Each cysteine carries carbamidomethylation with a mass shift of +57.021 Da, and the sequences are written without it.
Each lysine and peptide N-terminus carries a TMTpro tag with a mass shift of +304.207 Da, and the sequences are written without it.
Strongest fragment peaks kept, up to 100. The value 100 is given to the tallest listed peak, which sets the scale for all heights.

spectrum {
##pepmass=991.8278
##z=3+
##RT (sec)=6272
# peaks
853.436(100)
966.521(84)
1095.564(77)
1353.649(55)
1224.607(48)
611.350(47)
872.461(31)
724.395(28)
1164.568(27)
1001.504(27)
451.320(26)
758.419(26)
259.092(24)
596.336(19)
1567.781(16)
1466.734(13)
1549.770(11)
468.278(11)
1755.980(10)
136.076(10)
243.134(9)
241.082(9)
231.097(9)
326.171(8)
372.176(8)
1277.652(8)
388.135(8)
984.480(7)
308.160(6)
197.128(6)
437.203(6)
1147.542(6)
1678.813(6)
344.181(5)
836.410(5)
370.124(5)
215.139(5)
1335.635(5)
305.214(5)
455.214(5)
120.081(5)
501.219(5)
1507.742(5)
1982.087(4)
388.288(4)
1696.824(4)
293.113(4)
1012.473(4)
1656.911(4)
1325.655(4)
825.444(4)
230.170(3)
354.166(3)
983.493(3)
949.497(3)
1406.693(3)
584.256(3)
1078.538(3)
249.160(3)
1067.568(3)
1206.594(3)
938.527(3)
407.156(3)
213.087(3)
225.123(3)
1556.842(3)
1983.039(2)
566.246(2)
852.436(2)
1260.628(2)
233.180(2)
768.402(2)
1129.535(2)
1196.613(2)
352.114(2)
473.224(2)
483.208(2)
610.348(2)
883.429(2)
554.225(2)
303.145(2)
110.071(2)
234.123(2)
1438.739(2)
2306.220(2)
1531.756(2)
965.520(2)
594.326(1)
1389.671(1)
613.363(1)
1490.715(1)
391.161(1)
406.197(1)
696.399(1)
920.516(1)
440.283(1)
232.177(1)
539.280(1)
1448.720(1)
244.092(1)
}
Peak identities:
451.320	y1 +K
611.350	y2 +C
758.419	y3 +F
872.461	y4 +N
1001.504	y5 +E
1164.568	y6 +Y
1277.652	y7 +L
1406.693	y8 +E
1507.742	y9 +T
468.278	b1 +Y
596.336	b2 +Q
724.395	b3 +Q
853.436	b4 +E
966.521	b5 +L
1095.564	b6 +E
1224.607	b7 +E
1353.649	b8 +E
1466.734	b9 +I
1567.781	b10 +T
1696.824	b11 +E
594.326	y2-NH3
983.493	y5-H2O
984.480	y5-NH3
1147.542	y6-NH3
1260.628	y7-NH3
1389.671	y8-NH3
1490.715	y9-NH3
836.410	b4-NH3
949.497	b5-NH3
1078.538	b6-NH3
1206.594	b7-H2O
1335.635	b8-H2O
1448.720	b9-H2O
1549.770	b10-H2O
1678.813	b11-H2O
440.283	a1
696.399	a3
825.444	a4
938.527	a5
1067.568	a6
1196.613	a7
1325.655	a8
1438.739	a9
197.128	int. IT-H2O
213.087	int. TE-H2O
215.139	int. IT
225.123	int. EL-H2O
231.097	int. TE
241.082	int. EE-H2O
243.134	int. EL
244.092	int. EN
259.092	int. EE
293.113	int. YE
326.171	int. EIT-H2O
344.181	int. EIT
354.166	int. ELE-H2O
370.124	int. EEE-H2O
372.176	int. ELE
388.135	int. EEE
391.161	int. ENF
406.197	int. ELY
407.156	int. YEN
473.224	int. EEIT
501.219	int. ELEE
554.225	int. YENF
120.081	Imm-F
136.076	Imm-Y
305.214	tag ion
Best candidate: YQQELEEEITELYENFCK - very strong, 99%
Share of listed intensity explained: 90%; Precursor neutral mass: 2972.462 Da

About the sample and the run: The sample material stems from Rattus norvegicus. Sample conditions: material: hippocampus; time: aged (70 weeks old at start); tmt mix: ethanol gavage and water gavage rats; fraction: 17. The protein sample was treated with trypsin for digestion. Acquisition instrument: Q Exactive HF.